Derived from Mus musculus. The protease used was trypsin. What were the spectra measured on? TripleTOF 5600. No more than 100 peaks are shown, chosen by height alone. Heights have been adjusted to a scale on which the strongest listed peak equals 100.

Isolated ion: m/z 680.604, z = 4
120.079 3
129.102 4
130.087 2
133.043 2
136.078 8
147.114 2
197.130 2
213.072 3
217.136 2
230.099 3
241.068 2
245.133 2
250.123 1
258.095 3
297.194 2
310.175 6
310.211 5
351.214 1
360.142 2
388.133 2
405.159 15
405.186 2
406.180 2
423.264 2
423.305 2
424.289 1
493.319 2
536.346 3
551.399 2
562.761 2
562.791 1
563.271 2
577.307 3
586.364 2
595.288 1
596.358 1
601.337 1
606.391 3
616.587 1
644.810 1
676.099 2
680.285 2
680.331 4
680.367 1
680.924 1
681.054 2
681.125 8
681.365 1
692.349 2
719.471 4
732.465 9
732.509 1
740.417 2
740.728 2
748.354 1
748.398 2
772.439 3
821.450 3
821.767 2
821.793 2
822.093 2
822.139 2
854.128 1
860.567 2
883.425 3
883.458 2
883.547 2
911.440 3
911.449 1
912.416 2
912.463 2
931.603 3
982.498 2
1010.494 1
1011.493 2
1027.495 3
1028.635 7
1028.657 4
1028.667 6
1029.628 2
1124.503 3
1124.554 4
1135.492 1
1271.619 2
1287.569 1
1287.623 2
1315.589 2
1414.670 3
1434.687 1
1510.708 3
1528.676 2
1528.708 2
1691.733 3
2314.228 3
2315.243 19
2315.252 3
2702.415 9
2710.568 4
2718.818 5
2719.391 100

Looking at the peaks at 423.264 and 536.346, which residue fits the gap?
Difference 113.082, in line with leucine or isoleucine (L/I) (residue mass 113.084).

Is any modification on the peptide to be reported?
Yes - carbamidomethylation on C1.

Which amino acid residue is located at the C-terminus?
Lysine (K)

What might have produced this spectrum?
{"C(+57.02)PFPPRPENGYVNYPAKPVLLYK": "firm"}

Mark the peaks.
y20: 2315.243
b3: 405.159
y6: 732.465
immonium Y: 136.078
y2: 310.175
int. PVL: 310.211
y1-H2O: 129.102
y9: 1028.657
y20(3+): 772.439
y4: 536.346
y21(3+): 821.450
b12: 1414.670
b2: 258.095
b14: 1691.733
a2: 230.099
immonium F: 120.079
y8: 931.603
b13-H2O: 1510.708
y1: 147.114
b13: 1528.708
a1: 133.043
b11: 1315.589
int. PVLLY: 586.364
int. PAK: 297.194
y1-NH3: 130.087
y7: 860.567
int. PAKPV: 493.319
precursor-H2O(4+): 676.099
y3: 423.264
int. PPR: 351.214
y10(2+): 596.358
b10-NH3: 1135.492

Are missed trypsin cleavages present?
No.

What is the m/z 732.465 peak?
m/z 732.465 is assigned as y6, that is, the last 6 residues (PVLLYK), charge 1+.

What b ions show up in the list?
b2, b3, b11, b12, b13 and b14.

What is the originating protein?
Beta-2-glycoprotein 1 (Apoh, Q01339), residues 205 to 227; number of other genes with the same peptide: 1.